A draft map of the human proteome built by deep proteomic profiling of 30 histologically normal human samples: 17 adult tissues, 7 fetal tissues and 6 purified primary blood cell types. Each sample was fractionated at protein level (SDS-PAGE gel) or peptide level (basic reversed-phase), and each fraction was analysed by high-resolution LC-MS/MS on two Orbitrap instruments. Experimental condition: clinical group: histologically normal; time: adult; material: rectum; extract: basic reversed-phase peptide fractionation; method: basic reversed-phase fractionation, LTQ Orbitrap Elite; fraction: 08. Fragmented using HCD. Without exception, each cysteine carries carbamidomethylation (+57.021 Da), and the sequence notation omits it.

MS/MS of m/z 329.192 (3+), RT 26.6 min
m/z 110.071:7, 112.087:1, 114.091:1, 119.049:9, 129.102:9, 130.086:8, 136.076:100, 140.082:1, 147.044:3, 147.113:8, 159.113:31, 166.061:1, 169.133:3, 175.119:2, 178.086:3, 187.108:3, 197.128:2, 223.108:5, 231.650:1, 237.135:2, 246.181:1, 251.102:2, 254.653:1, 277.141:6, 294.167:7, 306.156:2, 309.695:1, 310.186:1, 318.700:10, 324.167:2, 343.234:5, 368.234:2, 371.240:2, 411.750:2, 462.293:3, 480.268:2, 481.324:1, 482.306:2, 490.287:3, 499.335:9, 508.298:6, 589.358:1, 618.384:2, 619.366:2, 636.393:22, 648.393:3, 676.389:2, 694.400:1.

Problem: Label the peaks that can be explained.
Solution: 147.113 y(1) +K; 246.181 y(2) +V; 343.234 y(3) +P; 499.335 y(4) +R; 636.393 y(5) +H; 318.700 y(5)++; 368.234 y(6)++ +V; 411.750 y(7)++ +S; 251.102 b(2) +YS; 129.102 y(1)-H2O; 130.086 y(1)-NH3; 481.324 y(4)-H2O; 482.306 y(4)-NH3; 619.366 y(5)-NH3; 310.186 y(5)-NH3++; 223.108 a(2); 159.113 internal SV-CO; 169.133 internal PV-CO; 187.108 internal SV; 197.128 internal PV; 237.135 internal VH; 294.167 internal HR; 306.156 internal SVH-H2O; 324.167 internal SVH; 480.268 internal SVHR; 490.287 internal VHRP; 110.071 Imm-H; 112.087 Imm-R-NH3; 136.076 Imm-Y

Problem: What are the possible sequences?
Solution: YSVHRPVK [0.99]

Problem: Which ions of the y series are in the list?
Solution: y1, y2, y3, y4, y5, y6 and y7.

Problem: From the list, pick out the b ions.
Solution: b2.